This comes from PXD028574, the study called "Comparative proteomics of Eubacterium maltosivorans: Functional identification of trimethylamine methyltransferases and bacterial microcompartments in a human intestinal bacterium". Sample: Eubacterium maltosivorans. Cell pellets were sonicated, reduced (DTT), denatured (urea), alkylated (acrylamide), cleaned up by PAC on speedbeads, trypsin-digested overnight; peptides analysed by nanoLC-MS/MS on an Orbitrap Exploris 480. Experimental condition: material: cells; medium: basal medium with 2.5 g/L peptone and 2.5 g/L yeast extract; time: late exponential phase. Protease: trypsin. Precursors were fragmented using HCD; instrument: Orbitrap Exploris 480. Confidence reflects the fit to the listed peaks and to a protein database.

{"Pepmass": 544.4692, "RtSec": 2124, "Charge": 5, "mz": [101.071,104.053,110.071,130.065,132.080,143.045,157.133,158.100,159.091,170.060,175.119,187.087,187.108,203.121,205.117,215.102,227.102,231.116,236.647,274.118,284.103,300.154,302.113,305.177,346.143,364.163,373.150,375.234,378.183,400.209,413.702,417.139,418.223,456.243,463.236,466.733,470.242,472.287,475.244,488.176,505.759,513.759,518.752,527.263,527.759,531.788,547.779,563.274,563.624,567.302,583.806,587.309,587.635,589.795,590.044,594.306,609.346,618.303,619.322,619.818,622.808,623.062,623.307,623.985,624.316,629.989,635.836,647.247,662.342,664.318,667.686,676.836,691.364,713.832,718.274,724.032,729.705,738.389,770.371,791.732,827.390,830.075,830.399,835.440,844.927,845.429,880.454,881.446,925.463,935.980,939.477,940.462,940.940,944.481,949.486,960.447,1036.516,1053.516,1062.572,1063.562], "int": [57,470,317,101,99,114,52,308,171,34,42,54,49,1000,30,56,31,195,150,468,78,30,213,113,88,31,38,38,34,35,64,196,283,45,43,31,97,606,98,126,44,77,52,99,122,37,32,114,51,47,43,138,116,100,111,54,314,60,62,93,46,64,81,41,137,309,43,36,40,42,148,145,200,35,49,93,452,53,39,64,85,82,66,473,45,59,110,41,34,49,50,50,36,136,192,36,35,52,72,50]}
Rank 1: MVDWDAIQAFRDHALNPEHPVTR
Certainty: 0.99
Alternative assignments: -
PTMs: none | Chemical formula: C120H180N36O35S | Mass error: -1.3 ppm | Explained intensity: 68% | Bond coverage: 18 of 22 | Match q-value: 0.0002 | Protein: Pyruvate:ferredoxin oxidoreductase (nifJ, A0A4P9C5U9) | Protein positions: 194-216 | Precursor neutral mass: 2717.310 Da | Residues the ladder does not order: M1-V2, F10-D12, V21-T22
Peak assignments: 203.121 is a2+ | 472.287 is y4+ | 835.440 is y7+ | 104.053 is M immonium | 274.118 is internal DW-CO | 729.705 is y19+++ | 110.071 is H immonium | 609.346 is y5+ | 629.989 is y16+++ | 418.223 is y7++ | 302.113 is internal DW | 691.364 is y18+++ | 417.139 is internal DWD | 231.116 is b2+ | 949.486 is y8+ | 159.091 is W immonium | 236.647 is y4++ | 667.686 is y17+++ | 587.309 is y15+++ | 944.481 is y16++ | 488.176 is internal DWDA | 305.177 is y5++ | 880.454 is y15++ | 475.244 is y8++ | 346.143 is b3+ | 830.075 is y21+++ | 1062.572 is y9+ | 791.732 is y20+++ | 845.429 is y14++ iso1 | 101.071 is Q immonium | 215.102 is internal VD | 738.389 is y6+ | 563.624 is y14+++ | 187.108 is internal VD-CO | 567.302 is y10++ | 844.927 is y14++ | 635.836 is y11++ | 175.119 is y1+ | 375.234 is y3+ | 373.150 is internal WDA | 531.788 is y9++ | 647.247 is b5+ | 227.102 is internal PE | 364.163 is internal PEH | 466.733 is y8-NH3++ | 300.154 is internal DAI